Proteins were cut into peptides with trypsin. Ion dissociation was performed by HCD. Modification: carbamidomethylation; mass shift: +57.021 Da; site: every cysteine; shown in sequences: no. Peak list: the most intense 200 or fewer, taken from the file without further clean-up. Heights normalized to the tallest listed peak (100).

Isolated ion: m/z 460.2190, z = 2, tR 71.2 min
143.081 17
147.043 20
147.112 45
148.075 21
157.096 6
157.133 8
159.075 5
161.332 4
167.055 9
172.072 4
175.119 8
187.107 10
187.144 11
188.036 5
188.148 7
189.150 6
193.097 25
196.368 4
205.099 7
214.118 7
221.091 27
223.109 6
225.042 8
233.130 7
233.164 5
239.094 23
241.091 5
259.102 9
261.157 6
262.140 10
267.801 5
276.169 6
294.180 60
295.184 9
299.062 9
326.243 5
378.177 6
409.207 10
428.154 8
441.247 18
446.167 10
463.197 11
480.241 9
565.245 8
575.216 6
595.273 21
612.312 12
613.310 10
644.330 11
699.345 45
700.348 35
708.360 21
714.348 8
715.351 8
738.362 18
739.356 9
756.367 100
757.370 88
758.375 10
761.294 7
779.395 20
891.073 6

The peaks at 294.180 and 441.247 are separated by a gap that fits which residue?
The step is 147.067; phenylalanine (F) has residue mass 147.068 and matches it.

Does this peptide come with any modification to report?
Modifications to report: none.

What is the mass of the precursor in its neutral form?
918.423 Da. Working: subtract the proton mass 1.00728 from the m/z, then multiply by 2.

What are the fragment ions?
{"756.367": "y7", "757.370": "y7 isotope", "294.180": "y2", "699.345": "y6", "147.112": "y1", "700.348": "y6 isotope", "221.091": "b2", "193.097": "a2", "738.362": "y7-H2O", "441.247": "y3", "612.312": "y5", "758.375": "y7 2nd isotope", "259.102": "int SGN", "295.184": "y2 isotope", "276.169": "y2-H2O", "241.091": "int SGN-H2O", "172.072": "int GN"}

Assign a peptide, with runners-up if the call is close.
{"YGSGNFFK": "near certain, 99%"}

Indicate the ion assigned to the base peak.
The peak at m/z 756.367 belongs to y7, i.e. the last 7 residues (GSGNFFK), charge 1+.

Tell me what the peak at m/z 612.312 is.
The ion y5 gives the peak at m/z 612.312; it corresponds to the last 5 residues (GNFFK), charge 1+.

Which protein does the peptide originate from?
YCE I like family protein (AZI86_14080, A0A150WJP9, Bdellovibrio bacteriovorus), residues 168 to 175 (not unique: other genes encoding it, 3).